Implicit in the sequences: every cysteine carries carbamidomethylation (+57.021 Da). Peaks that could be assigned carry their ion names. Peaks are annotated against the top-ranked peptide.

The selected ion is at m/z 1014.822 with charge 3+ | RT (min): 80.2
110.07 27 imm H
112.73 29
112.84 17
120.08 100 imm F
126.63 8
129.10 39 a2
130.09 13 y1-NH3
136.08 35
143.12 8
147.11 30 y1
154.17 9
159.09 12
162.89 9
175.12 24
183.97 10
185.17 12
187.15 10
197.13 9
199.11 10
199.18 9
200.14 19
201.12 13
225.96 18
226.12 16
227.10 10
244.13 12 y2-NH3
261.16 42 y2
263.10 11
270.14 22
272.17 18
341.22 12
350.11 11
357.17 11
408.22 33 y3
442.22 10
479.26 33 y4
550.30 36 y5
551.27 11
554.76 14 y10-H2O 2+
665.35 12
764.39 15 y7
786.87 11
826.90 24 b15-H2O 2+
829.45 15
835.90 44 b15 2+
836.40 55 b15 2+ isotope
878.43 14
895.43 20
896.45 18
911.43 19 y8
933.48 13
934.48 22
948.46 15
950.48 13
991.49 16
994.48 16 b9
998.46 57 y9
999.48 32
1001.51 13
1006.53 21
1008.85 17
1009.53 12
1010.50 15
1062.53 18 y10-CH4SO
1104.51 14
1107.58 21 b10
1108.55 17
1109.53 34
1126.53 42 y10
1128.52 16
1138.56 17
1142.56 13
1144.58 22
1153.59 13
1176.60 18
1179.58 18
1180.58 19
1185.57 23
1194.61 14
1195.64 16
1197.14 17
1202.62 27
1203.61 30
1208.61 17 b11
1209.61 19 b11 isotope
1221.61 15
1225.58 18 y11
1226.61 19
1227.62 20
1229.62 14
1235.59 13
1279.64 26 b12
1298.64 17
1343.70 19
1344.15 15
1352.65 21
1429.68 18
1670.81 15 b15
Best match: VGTDLLEEHITAFEDFVQSM[Oxidation]DVAAFNK (prob. 0.99)
Calculated monoisotopic mass: 3041.4328 Da
Matched intensity: 40%
Cleavages seen: 15 of 26
Taxon: Scophthalmus maximus

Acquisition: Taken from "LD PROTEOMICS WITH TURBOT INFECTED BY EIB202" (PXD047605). The sample is from Scophthalmus maximus. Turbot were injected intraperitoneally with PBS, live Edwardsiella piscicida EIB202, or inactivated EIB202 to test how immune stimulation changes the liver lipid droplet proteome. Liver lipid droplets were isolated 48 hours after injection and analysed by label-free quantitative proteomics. Sample details: material: liver lipid droplets; time: 48 hours post-injection; treatment: PBS injection (control). Proteolysis was carried out with trypsin. Acquisition details: instrument Q Exactive HF, fragmentation HCD.